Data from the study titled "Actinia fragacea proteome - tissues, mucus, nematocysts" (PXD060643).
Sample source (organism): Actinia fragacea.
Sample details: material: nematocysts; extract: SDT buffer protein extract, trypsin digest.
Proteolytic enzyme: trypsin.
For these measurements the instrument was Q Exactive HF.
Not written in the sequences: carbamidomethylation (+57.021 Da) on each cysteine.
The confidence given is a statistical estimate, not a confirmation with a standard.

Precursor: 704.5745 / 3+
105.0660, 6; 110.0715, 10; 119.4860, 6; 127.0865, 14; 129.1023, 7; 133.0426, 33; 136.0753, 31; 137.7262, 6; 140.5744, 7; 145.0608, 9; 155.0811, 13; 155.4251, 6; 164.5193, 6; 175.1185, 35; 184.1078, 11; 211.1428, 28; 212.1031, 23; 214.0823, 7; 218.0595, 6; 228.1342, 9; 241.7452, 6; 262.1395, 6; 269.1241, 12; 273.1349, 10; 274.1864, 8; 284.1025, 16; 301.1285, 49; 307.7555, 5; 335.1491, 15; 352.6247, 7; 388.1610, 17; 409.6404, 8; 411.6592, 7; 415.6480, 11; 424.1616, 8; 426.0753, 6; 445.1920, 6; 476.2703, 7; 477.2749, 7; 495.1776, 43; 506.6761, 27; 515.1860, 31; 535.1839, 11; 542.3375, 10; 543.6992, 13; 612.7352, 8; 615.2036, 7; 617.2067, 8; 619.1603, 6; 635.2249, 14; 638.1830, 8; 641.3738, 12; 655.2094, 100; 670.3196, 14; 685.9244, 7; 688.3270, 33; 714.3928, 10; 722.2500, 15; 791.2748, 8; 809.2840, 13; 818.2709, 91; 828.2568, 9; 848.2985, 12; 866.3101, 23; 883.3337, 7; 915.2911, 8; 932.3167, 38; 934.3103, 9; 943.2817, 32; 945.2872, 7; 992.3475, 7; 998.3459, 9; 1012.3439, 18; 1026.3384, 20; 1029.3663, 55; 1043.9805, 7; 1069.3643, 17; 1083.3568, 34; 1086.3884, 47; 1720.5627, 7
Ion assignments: {"110.07": "H immonium", "127.09": "int(GP-28)", "133.04": "C(cam) immonium", "136.08": "Y immonium", "145.06": "int(SG)", "155.08": "int(GP)", "175.12": "y1", "184.11": "int(PN-28)", "212.10": "int(PN)", "218.06": "int(CG)", "269.12": "int(GPN)", "273.13": "a2", "301.13": "b2", "335.15": "y2", "388.16": "b3", "409.64": "y5^2", "495.18": "y3", "506.68": "y7-17^2", "515.19": "y7^2", "535.18": "y8-17^2", "543.70": "y8^2", "615.20": "y9-17^2", "617.21": "b5-18", "635.22": "b5", "638.18": "y4-17", "655.21": "y4", "809.28": "b14^2", "818.27": "y5", "848.30": "b8-18", "866.31": "b8", "915.29": "y6-17", "932.32": "y6", "998.35": "a9", "1012.34": "y7-17", "1026.34": "b9", "1029.37": "y7", "1069.36": "y8-17", "1083.36": "b10", "1086.39": "y8"}
Plausible peptides:
- YHSCSGSSCGPNYCCCR	highly likely
PTMs: only the fixed ones; Formula: C80H118N28O30S5; Calculated monoisotopic mass: 2110.7172 Da; Precursor error: -7.4 ppm; Intensity explained: 70%; Bonds covered: 12 of 16; Protein match: Uncharacterized protein LOC116305687 (LOC116305687, A0A6P8IWL1); Position in protein: 140-156; Measured neutral mass: 2110.702 Da